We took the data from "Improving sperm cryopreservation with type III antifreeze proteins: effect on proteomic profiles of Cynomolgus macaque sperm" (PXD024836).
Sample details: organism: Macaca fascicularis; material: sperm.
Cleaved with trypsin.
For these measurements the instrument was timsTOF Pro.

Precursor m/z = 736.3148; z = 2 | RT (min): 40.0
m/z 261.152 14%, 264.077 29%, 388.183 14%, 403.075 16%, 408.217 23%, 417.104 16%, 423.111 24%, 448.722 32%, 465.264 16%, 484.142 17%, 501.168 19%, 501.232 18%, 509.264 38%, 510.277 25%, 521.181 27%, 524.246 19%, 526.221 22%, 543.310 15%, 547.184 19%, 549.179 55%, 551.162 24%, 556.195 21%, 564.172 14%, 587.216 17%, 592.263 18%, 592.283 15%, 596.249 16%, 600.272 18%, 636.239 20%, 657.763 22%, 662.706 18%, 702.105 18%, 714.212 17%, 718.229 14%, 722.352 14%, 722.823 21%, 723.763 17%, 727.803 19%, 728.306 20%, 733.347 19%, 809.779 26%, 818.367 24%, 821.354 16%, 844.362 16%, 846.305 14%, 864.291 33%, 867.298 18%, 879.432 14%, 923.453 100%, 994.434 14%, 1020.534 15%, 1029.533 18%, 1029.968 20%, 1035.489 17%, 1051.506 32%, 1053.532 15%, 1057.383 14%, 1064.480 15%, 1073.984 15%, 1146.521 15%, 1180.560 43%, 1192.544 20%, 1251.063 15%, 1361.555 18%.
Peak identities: 261.152 y2, 264.077 a2, 408.217 y3, 509.264 y4, 521.181 a4, 549.179 b4, 718.229 b5-NH3, 727.803 parent-NH3 2+, 728.306 parent-NH3 2+ isotope, 864.291 b6, 923.453 y7, 1051.506 y8, 1180.560 y9
Sequence: C[+57.0215]MEQWEVTFNK (confidence 0.99)
Modified residues: carbamidomethylation on C1
Chemical formula: C64H94N16O20S2
Share of listed intensity explained: 33%
Backbone bonds with an ion: 7 of 10
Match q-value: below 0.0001
Residues whose order the peaks leave open: C1-M2, W5-E6, N10-K11